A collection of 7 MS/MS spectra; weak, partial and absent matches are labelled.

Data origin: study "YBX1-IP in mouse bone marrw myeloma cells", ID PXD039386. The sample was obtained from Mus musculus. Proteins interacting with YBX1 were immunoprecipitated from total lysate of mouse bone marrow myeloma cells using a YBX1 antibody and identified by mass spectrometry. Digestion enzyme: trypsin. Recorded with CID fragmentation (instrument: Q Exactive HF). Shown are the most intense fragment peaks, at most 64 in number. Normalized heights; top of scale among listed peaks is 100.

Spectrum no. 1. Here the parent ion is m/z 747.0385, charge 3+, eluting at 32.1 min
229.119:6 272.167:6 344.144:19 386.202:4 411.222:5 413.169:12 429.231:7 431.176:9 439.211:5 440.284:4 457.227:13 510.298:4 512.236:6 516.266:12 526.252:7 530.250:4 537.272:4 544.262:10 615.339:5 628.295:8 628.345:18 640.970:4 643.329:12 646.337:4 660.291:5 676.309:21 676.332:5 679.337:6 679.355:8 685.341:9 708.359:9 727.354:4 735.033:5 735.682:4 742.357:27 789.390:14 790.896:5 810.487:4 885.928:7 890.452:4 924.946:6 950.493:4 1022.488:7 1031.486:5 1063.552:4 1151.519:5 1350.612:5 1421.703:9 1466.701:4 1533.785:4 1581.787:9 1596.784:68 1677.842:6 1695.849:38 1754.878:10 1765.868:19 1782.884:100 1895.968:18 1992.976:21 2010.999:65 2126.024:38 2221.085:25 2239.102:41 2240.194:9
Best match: LDDLSVLDLSHNQLTE(+14.02)C(+57.02)PR (high, 85%)
Modified residues: methylation on E16 and carbamidomethylation on C17
Theoretical neutral mass: 2238.0950 Da
Explained intensity: 72%
Order not fixed by the main ion series: D8-L9, S10-H11, N12-Q13, T15-C17, P18-R19
Annotation: 229.119 b2 | 272.167 y2 | 344.144 b3 | 429.231 a4 | 431.176 DDLS internal | 457.227 b4 | 516.266 a5 | 526.252 b5-H2O | 544.262 b5 | 615.339 a6 | 628.295 y10 2+ | 643.329 b6 | 676.309 y5 | 676.332 y11-NH3 2+ | 742.357 y12 2+ | 789.390 y6 | 1031.486 y8 | 1151.519 y9-NH3 | 1596.784 y13 | 1677.842 y14-H2O | 1695.849 y14 | 1765.868 y15-NH3 | 1782.884 y15 | 1895.968 y16 | 1992.976 y17-H2O | 2010.999 y17 | 2126.024 y18 | 2239.102 p

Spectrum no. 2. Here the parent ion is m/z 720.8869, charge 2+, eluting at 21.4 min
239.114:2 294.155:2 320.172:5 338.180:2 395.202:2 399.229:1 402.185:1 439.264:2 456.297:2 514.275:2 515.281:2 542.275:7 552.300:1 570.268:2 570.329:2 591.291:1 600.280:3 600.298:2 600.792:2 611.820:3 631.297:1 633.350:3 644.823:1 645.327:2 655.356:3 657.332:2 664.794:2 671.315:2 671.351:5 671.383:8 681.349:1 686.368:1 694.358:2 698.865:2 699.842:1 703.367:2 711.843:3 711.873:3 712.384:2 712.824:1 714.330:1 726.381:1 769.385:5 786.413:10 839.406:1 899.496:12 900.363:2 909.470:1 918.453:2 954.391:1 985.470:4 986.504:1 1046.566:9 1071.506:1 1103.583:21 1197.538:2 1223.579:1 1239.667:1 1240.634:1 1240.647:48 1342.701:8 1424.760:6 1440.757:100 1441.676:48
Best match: VTHGFLDTNPAIR (very high, 99%)
Modified residues: none
Theoretical neutral mass: 1439.7521 Da
Explained intensity: 69%
Order not fixed by the main ion series: P10-R13
Annotation: 239.114 TH internal | 320.172 b3-H2O | 338.180 b3 | 395.202 b4 | 439.264 y4-NH3 | 456.297 y4 | 514.275 a5 | 515.281 y9-NH3 2+ | 542.275 b5 | 552.300 y10 2+ | 570.329 y5 | 611.820 y11-H2O 2+ | 655.356 b6 | 671.351 y12 2+ | 671.383 y6 | 711.873 p-H2O 2+ | 712.384 p-NH3 2+ | 769.385 y7-NH3 | 786.413 y7 | 899.496 y8 | 985.470 b9 | 1046.566 y9 | 1103.583 y10 | 1240.647 y11 | 1440.757 p

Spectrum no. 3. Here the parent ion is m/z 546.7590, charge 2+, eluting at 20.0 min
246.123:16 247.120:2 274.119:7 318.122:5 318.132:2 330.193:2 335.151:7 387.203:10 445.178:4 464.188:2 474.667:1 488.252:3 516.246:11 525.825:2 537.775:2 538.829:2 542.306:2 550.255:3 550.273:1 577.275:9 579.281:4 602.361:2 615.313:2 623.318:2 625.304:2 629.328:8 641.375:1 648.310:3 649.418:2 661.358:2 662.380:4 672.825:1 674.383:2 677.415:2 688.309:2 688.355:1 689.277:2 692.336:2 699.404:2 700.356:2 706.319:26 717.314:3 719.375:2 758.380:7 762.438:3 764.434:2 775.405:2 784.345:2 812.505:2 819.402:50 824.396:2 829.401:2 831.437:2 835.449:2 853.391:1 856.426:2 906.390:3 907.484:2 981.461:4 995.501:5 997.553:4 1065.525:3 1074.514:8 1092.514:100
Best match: no reliable match

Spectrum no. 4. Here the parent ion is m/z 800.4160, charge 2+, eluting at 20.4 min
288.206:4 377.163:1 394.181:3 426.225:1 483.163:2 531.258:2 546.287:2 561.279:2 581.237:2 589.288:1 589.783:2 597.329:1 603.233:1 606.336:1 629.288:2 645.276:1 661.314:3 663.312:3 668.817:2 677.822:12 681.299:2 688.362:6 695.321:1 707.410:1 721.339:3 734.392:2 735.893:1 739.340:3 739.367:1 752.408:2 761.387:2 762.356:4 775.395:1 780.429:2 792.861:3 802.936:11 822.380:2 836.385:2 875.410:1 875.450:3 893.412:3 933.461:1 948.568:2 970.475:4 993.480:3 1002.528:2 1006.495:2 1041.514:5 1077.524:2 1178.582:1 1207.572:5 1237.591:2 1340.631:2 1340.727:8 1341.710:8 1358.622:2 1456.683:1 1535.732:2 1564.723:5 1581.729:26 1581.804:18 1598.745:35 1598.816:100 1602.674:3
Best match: EEQH(+57.02)QLAVNAYLK (very low, 25%); EE(+57.02)QHQLAVNAYLK (very low, 10%)
The doubt is over which residue is modified.
Annotation (first sequence): 581.237 b4 | 589.288 b10 2+ | 707.410 y6 | 735.893 y12 2+ | 822.380 b6 | 875.410 b7-H2O | 893.412 b7 | 1340.631 b11 | 1341.710 y11

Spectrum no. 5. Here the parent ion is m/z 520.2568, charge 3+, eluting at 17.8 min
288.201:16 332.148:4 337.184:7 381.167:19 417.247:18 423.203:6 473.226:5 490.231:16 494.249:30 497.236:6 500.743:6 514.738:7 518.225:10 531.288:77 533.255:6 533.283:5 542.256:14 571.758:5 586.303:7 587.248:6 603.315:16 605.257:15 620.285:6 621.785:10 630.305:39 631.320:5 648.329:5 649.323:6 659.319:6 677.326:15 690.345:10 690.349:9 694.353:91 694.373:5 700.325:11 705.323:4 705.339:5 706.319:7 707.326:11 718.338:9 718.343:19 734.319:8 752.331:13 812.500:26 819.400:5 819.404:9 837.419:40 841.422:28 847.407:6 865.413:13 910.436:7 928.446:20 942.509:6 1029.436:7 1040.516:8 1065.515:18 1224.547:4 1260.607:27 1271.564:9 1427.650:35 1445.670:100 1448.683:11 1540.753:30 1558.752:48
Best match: IWH(+57.02)HSFYNELR (moderate, 80%); (+57.02)-IWHHSFYNELR (very low, 5%)
The doubt is over which residue is modified.
Annotation (first sequence): 288.201 y2 | 332.148 H(+57.02)H internal | 381.167 WH(+57.02) internal | 417.247 y3 | 494.249 b3 | 514.738 b7 2+ | 518.225 WH(+57.02)H internal | 531.288 y4 | 533.255 y8 2+ | 571.758 b8 2+ | 603.315 a4 | 605.257 WH(+57.02)HS internal | 621.785 y9-NH3 2+ | 630.305 y9 2+ | 631.320 b4 | 677.326 y5-NH3 | 690.349 a5 | 694.353 y5 | 700.325 b5-H2O | 718.343 b5 | 837.419 a6 | 841.422 y6 | 847.407 b6-H2O | 865.413 b6 | 910.436 y7-H2O | 928.446 y7 | 1065.515 y8 | 1271.564 b9 | 1427.650 y10-H2O | 1445.670 y10 | 1558.752 p

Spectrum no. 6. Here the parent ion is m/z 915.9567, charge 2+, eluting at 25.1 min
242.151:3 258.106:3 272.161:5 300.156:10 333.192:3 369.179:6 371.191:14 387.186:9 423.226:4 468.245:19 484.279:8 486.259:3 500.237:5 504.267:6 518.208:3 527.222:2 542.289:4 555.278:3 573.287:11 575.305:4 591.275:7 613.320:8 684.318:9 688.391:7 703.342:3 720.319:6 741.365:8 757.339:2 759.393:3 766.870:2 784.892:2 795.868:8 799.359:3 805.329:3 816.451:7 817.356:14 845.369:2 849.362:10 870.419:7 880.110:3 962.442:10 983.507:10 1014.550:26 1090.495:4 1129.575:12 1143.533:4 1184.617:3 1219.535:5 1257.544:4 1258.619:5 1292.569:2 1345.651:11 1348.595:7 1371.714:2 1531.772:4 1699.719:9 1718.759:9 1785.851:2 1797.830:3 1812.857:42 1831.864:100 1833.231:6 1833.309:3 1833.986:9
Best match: (+57.02)-LESVSEDPTQLAEVEK (low, 60%); LE(+57.02)SVSEDPTQLAEVEK (very low, 10%)
The doubt is over which residue is modified.
Annotation (first sequence): 272.161 a2 | 300.156 b2 | 369.179 b3-H2O | 387.186 b3 | 468.245 b4-H2O | 486.259 b4 | 504.267 y4 | 555.278 b5-H2O | 573.287 b5 | 575.305 y5 | 684.318 b6-H2O | 688.391 y6 | 799.359 b7-H2O | 816.451 y7 | 817.356 b7 | 1014.550 y9 | 1129.575 y10 | 1143.533 b10 | 1258.619 y11 | 1345.651 y12 | 1531.772 y14

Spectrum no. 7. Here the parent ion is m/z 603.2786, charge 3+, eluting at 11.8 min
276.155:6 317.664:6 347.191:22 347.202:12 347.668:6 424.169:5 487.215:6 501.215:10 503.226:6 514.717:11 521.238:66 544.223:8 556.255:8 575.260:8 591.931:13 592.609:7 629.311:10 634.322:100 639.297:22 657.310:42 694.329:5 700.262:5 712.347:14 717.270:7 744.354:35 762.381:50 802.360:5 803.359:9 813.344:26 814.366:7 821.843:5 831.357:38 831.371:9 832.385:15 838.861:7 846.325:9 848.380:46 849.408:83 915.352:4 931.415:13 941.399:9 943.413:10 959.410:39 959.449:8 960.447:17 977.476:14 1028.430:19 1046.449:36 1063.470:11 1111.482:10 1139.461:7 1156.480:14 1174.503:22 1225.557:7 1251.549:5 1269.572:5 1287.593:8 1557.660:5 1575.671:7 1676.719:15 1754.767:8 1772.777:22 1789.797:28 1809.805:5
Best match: KSAGGSGGAGGGEQNGQEEK at M+3 (very low, 35%); VGEEEEC(+57.02)SRQLQSEK (very low, 5%)
The evidence is split between these peptides.
Annotation (first sequence): 276.155 y2 | 487.215 b13 2+ | 501.215 y9-NH3 2+ | 712.347 b10-H2O | 814.366 y7-H2O | 832.385 y7 | 838.861 y19 2+ | 943.413 y8-H2O | 1676.719 y19